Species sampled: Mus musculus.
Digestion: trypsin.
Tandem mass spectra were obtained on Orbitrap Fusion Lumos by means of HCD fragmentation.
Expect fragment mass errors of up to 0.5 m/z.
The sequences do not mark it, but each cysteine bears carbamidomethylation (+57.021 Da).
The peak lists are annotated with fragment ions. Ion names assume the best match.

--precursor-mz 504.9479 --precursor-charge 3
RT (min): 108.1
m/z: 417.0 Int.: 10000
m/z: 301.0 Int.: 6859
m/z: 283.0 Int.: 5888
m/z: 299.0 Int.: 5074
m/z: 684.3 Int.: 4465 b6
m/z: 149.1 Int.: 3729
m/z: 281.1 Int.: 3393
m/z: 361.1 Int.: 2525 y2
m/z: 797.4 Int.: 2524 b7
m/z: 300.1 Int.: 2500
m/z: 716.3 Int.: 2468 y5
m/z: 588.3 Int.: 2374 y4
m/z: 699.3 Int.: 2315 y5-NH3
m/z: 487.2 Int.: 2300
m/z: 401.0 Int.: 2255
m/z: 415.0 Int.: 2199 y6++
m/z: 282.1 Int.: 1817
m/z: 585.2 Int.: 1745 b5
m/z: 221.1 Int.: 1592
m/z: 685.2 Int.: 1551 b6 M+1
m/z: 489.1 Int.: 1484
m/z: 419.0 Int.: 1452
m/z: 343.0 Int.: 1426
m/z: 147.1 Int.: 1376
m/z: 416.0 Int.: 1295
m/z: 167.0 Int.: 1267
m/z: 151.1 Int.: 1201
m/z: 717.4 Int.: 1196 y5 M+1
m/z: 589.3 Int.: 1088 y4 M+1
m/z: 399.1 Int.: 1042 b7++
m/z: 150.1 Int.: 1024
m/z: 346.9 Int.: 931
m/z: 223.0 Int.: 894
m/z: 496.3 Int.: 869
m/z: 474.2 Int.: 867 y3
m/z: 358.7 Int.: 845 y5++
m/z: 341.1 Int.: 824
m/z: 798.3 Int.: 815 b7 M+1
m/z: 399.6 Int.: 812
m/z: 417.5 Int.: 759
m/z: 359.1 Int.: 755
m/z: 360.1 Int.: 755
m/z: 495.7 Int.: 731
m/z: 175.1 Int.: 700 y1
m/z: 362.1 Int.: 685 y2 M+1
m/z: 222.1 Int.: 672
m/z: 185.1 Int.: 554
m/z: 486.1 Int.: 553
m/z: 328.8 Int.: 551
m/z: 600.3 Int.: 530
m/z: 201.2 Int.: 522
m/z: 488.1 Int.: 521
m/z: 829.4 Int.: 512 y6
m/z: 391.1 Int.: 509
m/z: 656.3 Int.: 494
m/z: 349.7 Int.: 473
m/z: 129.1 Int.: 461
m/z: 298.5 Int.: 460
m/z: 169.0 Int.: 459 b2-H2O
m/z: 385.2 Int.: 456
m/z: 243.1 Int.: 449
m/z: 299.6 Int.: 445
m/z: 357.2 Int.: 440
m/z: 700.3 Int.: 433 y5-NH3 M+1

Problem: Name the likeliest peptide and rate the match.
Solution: ADRIEVIQNLWR 0.99

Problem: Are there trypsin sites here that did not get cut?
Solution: Yes, 1; the enzyme did not cut after R3.

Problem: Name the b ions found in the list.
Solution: b5, b6 and b7.

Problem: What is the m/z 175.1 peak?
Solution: m/z 175.1 is due to y1, that is, the last residue (R), charge 1+.